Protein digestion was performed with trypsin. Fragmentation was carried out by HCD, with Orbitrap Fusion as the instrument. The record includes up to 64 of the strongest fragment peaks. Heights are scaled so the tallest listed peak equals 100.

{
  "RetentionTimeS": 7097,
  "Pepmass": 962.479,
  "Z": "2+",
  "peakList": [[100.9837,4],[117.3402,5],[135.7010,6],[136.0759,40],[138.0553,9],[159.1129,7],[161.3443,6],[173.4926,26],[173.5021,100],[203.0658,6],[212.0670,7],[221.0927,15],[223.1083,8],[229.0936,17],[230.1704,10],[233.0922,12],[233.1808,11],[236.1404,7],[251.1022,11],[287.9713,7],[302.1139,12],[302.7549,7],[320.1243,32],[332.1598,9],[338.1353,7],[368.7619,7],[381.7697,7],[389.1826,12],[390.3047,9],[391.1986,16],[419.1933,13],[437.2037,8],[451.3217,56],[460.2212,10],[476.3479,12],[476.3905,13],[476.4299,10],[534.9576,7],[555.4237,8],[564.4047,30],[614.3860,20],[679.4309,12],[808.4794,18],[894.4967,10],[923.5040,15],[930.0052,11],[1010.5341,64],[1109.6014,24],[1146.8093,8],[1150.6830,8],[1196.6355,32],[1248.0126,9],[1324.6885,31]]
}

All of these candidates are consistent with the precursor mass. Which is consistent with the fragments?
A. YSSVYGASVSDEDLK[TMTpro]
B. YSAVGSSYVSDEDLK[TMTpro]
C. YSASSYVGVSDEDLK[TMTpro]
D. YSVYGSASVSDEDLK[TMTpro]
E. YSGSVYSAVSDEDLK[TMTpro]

Answer: A (YSSVYGASVSDEDLK[TMTpro]).

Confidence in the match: near certain
Peak identities:
m/z 451.32: y1
m/z 564.40: y2
m/z 679.43: y3
m/z 808.48: y4
m/z 923.50: y5
m/z 1010.53: y6
m/z 1109.60: y7
m/z 1196.64: y8
m/z 1324.69: y10
m/z 251.10: b2
m/z 338.14: b3
m/z 437.20: b4
m/z 233.09: b2-H2O
m/z 320.12: b3-H2O
m/z 419.19: b4-H2O
m/z 223.11: a2
m/z 203.07: internal SD
m/z 221.09: internal YG
m/z 391.20: internal VYGA
m/z 136.08: imm Y